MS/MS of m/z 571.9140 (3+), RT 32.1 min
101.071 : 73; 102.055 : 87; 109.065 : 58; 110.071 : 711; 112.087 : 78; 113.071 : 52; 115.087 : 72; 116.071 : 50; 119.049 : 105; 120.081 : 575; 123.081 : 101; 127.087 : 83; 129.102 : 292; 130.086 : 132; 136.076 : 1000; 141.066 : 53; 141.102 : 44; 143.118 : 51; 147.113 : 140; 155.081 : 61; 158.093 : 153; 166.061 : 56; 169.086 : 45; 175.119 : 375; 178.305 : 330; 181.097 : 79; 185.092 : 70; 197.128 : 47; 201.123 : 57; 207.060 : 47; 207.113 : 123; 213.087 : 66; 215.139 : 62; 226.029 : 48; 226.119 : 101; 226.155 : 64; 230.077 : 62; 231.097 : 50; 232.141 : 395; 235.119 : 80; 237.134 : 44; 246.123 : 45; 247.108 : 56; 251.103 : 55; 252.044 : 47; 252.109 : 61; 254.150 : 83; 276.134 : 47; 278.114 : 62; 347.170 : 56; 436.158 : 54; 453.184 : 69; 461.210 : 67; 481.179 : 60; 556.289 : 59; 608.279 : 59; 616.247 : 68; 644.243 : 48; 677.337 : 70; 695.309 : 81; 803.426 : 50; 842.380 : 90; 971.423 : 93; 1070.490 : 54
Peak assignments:
175.12	y1+ +R
232.14	y2+ +G
347.17	y3+ +D
461.21	y4+ +N
608.28	y5+ +F
695.31	y6+ +S
842.38	y7+ +F
971.42	y8+ +E
1070.49	y9+ +V
644.24	b5+
158.09	y1-NH3+
251.10	a2+
616.25	a5+
230.08	int(DN)
237.13	int(HV)
252.11	int(NH)
481.18	int(DNNH)
102.06	imm. E
110.07	imm. H
112.09	imm. R-NH3
120.08	imm. F
136.08	imm. Y
Proposed peptide: YDNNHVEFSFNDGR [0.99]
Mods: none
Calculated mass: 1712.7179 Da
Error: +1.3 ppm
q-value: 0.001
Taxon: Scylla paramamosain
Order taken from the database: Y1-H5

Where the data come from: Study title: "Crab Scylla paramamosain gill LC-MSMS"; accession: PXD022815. Source organism: Scylla paramamosain. Proteolytic enzyme: trypsin. Run on Orbitrap Fusion Lumos, fragmented with HCD.